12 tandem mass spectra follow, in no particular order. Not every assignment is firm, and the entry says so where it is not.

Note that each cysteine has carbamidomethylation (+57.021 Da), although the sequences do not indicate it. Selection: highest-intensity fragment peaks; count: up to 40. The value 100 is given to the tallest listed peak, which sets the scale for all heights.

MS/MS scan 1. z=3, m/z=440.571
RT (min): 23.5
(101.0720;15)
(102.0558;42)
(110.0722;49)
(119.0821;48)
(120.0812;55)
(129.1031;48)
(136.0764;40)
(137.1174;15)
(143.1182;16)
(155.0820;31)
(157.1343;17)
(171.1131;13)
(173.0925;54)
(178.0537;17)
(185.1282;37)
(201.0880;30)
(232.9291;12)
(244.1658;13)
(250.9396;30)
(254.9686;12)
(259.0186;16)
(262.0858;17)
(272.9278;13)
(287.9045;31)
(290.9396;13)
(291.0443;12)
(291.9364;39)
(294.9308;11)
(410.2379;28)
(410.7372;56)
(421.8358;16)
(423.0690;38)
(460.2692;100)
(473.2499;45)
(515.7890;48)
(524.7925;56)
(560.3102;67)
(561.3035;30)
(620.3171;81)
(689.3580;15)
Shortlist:
  EAAEVLQNNR[+10.0083]R[+10.0083], probability 99%
Mods: a heavy SILAC label on R10 and a heavy SILAC label on R11; Formula: C40[13C]12H90N12[15N]8O19; From protein: NEDD8-conjugating enzyme Ubc12 (UBE2M, P61081); Precursor neutral mass: 1318.691 Da
Interpreted peaks: immonium Q = 101.07; a1 = 102.06; a2 = 173.09; y1 = 185.13; b2 = 201.09; y6++ = 410.74; y7++ = 460.27; y8-H2O++ = 515.79; y8++ = 524.79; y9++ = 560.31

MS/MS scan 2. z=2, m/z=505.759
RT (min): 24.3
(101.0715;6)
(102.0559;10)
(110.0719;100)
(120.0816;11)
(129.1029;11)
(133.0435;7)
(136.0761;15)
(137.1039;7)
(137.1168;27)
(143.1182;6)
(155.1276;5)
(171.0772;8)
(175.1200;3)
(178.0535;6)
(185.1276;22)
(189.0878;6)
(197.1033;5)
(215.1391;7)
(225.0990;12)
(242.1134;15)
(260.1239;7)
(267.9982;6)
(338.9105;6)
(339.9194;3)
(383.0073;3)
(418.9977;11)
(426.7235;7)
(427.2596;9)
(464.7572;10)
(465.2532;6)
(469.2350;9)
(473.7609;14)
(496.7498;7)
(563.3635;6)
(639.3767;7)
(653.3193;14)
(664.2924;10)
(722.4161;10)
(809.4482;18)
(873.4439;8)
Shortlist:
  HSM[+15.9949]NILNR[+10.0083], probability 55%
Precursor neutral mass: 1009.503 Da
Interpreted peaks: immonium H = 110.07; y1 = 185.13; a2 = 197.10; b2 = 225.10; precursor-CH4SO++ = 473.76; precursor-H2O++ = 496.75; y5 = 639.38; y6-CH4SO = 722.42; y7-CH4SO = 809.45; y7 = 873.44

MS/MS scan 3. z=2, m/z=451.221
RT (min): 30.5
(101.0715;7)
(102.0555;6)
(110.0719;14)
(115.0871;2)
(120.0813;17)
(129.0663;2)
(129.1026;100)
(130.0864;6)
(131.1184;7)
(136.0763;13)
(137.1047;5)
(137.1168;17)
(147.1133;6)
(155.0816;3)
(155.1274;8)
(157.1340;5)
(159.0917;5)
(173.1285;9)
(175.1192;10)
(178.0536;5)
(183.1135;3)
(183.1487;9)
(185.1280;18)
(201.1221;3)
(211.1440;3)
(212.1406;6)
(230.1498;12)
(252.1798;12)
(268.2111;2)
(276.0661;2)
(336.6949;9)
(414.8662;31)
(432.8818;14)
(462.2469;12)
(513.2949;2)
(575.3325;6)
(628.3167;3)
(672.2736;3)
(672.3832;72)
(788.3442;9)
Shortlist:
  LCDFNPK[+8.0142], probability 90%
Mods: a heavy SILAC label on K7; Formula: C33[13C]6H60N8[15N]2O12S; Precursor neutral mass: 900.427 Da
Interpreted peaks: immonium F = 120.08; y1-H2O = 137.12; y1 = 155.13; y2 = 252.18; y4 = 513.29; y5 = 628.32; y6 = 788.34

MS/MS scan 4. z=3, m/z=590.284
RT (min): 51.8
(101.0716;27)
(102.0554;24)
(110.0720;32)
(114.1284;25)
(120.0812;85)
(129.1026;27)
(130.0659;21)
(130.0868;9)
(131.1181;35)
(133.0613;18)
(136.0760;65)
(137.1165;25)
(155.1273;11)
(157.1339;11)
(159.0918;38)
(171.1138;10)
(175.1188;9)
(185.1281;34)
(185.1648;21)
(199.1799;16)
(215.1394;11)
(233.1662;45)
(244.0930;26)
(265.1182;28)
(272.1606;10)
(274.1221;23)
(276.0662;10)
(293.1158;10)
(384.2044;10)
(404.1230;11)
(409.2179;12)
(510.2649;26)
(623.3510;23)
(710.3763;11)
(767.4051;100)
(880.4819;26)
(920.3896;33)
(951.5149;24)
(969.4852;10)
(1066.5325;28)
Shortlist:
  ICDQWDALGSLTHSR[+10.0083], probability 99%
Mods: a heavy SILAC label on R15; Formula: C68[13C]6H115N19[15N]4O25S; From protein: Alpha-actinin-4 (ACTN4, O43707); Precursor neutral mass: 1767.830 Da
Interpreted peaks: immonium Q = 101.07; immonium H = 110.07; immonium W = 159.09; y1 = 185.13; y2 = 272.16; b2 = 274.12; y7++ = 384.20; internal CDQ = 404.12; y3 = 409.22; y4 = 510.26; y5 = 623.35; y6 = 710.38; y7 = 767.41; y8 = 880.48; y9 = 951.51; y10 = 1066.53

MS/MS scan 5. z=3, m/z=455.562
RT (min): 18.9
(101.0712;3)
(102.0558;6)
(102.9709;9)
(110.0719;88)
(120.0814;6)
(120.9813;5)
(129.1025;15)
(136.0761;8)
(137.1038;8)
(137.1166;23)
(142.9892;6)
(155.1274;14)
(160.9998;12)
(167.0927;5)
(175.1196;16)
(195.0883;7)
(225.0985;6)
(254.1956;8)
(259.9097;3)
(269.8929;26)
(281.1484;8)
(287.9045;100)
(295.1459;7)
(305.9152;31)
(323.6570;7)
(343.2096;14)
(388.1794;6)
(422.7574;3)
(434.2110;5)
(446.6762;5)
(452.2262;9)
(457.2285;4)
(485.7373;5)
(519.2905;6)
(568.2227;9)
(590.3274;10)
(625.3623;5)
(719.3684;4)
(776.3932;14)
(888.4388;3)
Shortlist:
  HSGIGHGQ[+0.9840]ASSAVR, probability 99%
Mods: deamidation on Q8; Formula: C55H89N21O20; From protein: Filaggrin (FLG, P20930); Precursor neutral mass: 1363.664 Da
Interpreted peaks: immonium H = 110.07; y1 = 175.12; b2 = 225.10; b6++ = 295.15; b7++ = 323.66; b8++ = 388.18; b5-H2O = 434.21; b5 = 452.23; y9++ = 457.23; y10++ = 485.74; y5 = 519.29; y6 = 590.33; y7 = 719.37; y8 = 776.39

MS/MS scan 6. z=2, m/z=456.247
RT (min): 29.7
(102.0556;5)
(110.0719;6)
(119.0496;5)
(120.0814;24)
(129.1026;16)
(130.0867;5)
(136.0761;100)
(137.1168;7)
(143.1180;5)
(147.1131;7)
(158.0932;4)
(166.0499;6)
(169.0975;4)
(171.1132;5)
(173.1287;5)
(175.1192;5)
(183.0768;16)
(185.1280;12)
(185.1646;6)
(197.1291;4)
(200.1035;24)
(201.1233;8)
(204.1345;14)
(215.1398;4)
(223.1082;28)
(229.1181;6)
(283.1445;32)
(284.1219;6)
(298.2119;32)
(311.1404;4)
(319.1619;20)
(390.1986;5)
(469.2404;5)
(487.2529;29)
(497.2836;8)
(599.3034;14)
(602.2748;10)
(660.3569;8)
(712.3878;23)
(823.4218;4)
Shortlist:
  AQLGEDIR[+10.0083], probability 99%
Mods: a heavy SILAC label on R8; Formula: C31[13C]6H64N8[15N]4O14; From protein: Protein TFG (TFG, Q92734); Precursor neutral mass: 910.479 Da
Interpreted peaks: immonium E = 102.06; b2-NH3 = 183.08; y1 = 185.13; b2 = 200.10; y2 = 298.21; y5 = 599.30; y6 = 712.39; y7-NH3 = 823.42

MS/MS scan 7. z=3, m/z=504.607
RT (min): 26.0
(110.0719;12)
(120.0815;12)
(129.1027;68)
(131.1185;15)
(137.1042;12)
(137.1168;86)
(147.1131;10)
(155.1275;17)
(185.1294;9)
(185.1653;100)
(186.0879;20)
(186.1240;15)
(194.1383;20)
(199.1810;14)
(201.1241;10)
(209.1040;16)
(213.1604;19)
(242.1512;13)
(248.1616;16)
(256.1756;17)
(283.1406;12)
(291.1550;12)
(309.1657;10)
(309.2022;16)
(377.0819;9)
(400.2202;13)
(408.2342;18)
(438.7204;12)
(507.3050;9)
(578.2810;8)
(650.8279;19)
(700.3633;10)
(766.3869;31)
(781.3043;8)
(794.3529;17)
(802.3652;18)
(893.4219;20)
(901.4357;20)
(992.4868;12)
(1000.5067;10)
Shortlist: unassigned
Precursor neutral mass: 1510.799 Da

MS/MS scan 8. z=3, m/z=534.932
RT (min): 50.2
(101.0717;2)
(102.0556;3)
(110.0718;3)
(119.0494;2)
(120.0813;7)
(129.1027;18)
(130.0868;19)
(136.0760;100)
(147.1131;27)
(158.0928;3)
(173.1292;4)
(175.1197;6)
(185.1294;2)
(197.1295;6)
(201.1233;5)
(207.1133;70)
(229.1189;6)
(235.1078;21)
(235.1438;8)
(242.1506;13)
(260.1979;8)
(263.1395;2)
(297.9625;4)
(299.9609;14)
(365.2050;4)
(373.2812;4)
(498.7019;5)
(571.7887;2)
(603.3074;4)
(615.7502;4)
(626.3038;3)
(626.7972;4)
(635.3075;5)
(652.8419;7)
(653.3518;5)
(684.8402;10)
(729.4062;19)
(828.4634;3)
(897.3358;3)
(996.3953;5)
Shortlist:
  AYVEANQM[+15.9949]LGDLIK with a sodium ion in place of a proton (+21.982 Da); the site is not settled, probability 40%
Precursor neutral mass: 1601.774 Da
Interpreted peaks: immonium Q = 101.07; immonium E = 102.06; y1-H2O = 129.10; y1-NH3 = 130.09; immonium Y = 136.08; y1 = 147.11; internal VE-CO = 201.12; a2 = 207.11; internal VE = 229.12; b2 = 235.11; internal YV-CO = 235.14; y2 = 260.20; internal YV = 263.14; y3 = 373.28; y11-CH4SO++ = 603.31; y11-H2O++ = 626.30; y11-NH3++ = 626.80; y11++ = 635.31; y12-CH4SO++ = 652.84; y12++ = 684.84

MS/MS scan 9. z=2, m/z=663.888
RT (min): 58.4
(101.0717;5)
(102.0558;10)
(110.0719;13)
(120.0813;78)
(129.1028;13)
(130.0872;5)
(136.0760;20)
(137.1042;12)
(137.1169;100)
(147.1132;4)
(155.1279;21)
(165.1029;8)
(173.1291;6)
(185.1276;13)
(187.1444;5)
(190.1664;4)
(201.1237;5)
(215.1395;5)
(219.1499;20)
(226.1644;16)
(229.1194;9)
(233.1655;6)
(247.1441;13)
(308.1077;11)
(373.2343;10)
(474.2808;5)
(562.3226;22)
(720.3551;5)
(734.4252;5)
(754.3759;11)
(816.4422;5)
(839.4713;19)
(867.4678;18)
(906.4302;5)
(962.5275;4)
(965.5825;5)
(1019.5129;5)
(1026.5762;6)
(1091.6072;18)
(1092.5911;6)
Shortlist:
  K[+8.0142]VEDLFLTFAK[+8.0142], probability 99%
Mods: a heavy SILAC label on K1 and a heavy SILAC label on K11; Formula: C51[13C]12H99N9[15N]4O17; From protein: Spectrin alpha chain, non-erythrocytic 1 (SPTAN1, Q13813); Precursor neutral mass: 1325.761 Da
Interpreted peaks: immonium E = 102.06; immonium F = 120.08; y1-H2O = 137.12; y1 = 155.13; y2 = 226.16; y3 = 373.23; y4 = 474.28; y6 = 734.43; y8 = 962.53; y9 = 1091.61

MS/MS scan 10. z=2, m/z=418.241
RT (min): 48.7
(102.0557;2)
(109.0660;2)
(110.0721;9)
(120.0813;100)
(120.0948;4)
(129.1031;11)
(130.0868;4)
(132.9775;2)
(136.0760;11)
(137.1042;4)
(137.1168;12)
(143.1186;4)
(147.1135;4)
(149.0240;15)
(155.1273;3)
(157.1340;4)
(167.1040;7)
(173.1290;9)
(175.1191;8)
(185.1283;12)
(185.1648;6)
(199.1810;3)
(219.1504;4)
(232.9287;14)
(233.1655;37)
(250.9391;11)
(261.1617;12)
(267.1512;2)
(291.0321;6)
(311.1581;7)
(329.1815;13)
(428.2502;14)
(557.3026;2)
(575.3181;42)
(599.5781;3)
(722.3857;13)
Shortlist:
  LFFVGSR[+10.0083], probability 99%
Mods: a heavy SILAC label on R7; Formula: C34[13C]6H60N6[15N]4O9; Precursor neutral mass: 834.467 Da
Interpreted peaks: immonium F = 120.08; y1 = 185.13; a2 = 233.17; b2 = 261.16; y3 = 329.18; y4 = 428.25; y5-H2O = 557.30; y5 = 575.32; y6 = 722.39

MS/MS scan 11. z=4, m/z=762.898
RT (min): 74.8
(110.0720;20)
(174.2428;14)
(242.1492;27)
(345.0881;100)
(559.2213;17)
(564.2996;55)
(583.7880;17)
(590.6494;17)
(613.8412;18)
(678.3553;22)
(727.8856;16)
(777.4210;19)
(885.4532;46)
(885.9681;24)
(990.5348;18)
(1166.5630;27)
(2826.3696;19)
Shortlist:
  LQVEHTVTEEITDVDLVHAQIHVAEGR[+10.0083], probability 90%
Mods: a heavy SILAC label on R27; Formula: C125[13C]6H212N34[15N]4O45; From protein: Pyruvate carboxylase, mitochondrial (PC, P11498); Precursor neutral mass: 3047.563 Da
Interpreted peaks: immonium H = 110.07; b2 = 242.15; y10++ = 564.30; b10++ = 583.79; y16+++ = 590.65; y11++ = 613.84; y6 = 678.36; y13++ = 727.89; y14++ = 777.42; y16++ = 885.45; y9 = 990.53; b10 = 1166.56

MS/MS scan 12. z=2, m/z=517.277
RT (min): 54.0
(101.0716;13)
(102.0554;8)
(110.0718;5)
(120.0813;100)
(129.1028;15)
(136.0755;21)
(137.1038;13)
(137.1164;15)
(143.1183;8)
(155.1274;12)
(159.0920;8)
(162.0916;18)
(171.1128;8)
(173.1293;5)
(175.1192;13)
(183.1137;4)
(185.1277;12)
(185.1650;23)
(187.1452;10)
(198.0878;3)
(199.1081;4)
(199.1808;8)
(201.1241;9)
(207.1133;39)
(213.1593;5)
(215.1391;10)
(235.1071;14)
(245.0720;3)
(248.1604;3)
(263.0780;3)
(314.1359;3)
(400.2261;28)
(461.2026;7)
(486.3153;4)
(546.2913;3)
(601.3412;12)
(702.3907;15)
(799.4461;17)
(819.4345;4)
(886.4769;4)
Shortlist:
  FSPTDFLAK[+8.0142], probability 99%
Mods: a heavy SILAC label on K9; Formula: C43[13C]6H72N8[15N]2O14; From protein: Leucine-rich PPR motif-containing protein, mitochondrial (LRPPRC, P42704); Precursor neutral mass: 1032.539 Da
Interpreted peaks: immonium F = 120.08; y1-H2O = 137.12; y1 = 155.13; internal PT-CO = 171.11; internal LA = 185.13; internal PT = 199.11; a2 = 207.11; b2 = 235.11; internal PTD = 314.14; y7++ = 400.23; internal PTDF = 461.20; y4 = 486.32; y5 = 601.34; y6 = 702.39; y7 = 799.45; y8 = 886.48

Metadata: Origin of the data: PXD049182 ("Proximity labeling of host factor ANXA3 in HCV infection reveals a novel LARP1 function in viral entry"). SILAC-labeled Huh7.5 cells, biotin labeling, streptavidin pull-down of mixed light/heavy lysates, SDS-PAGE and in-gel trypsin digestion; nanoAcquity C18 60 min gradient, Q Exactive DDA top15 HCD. Recorded for this sample: organism: Homo sapiens; hepatitis C virus; strain: Huh7.5; material: cell lysate streptavidin pull-down; extract: biotinylated proteins, streptavidin enrichment, in-gel trypsin digest. enzyme=trypsin. Mass spectrometer Q Exactive, fragmentation HCD.